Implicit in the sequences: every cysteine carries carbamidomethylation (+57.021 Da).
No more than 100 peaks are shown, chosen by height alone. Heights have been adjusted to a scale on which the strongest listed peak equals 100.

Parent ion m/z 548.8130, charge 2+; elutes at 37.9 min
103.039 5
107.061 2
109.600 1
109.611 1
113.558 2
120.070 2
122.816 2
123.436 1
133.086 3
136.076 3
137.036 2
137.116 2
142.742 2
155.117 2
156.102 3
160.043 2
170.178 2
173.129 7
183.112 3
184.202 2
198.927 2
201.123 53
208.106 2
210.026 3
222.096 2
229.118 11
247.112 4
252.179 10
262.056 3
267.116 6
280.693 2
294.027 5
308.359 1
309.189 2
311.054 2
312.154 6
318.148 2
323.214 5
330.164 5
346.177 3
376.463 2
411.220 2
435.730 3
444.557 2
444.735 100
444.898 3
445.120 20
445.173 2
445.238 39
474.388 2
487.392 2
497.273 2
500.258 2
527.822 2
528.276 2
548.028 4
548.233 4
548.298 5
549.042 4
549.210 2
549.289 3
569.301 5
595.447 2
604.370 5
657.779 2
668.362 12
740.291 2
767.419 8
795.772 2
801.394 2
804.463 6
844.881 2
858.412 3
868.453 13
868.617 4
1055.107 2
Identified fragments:
  252.179 y2 +PK[+8.0142]
  323.214 y3 +A
  229.118 b2 +DI
  330.164 b3 +T
  137.116 y1-H2O
  312.154 b3-H2O
  411.220 b4-H2O
  201.123 a2
  318.148 internal-M[+15.9949]VA
  346.177 internal-VVM[+15.9949]
Sequence: DITVVM[+15.9949]VAPK[+8.0142], probability 0.85 / something else, probability 0.15
Modifications: oxidation on M6 and a heavy SILAC label on K10
Formula: C42[13C]6H85N9[15N]2O15S
Cleavages seen: 4 of 9
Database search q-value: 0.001
Protein match: Ketol-acid reductoisomerase (NADP(+)) (ilvC, P58256)
Location: 146-155
Taxon: Escherichia coli
Observed mass: 1095.611 Da
Order not fixed by the main ion series: D1-I2, V4-V7, P9-K10

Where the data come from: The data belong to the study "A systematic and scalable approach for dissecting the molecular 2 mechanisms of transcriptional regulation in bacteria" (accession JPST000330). organism=Escherichia coli. Proteins were cut into peptides with trypsin. The instrument in this experiment was LTQ Orbitrap Elite; ions were fragmented by HCD.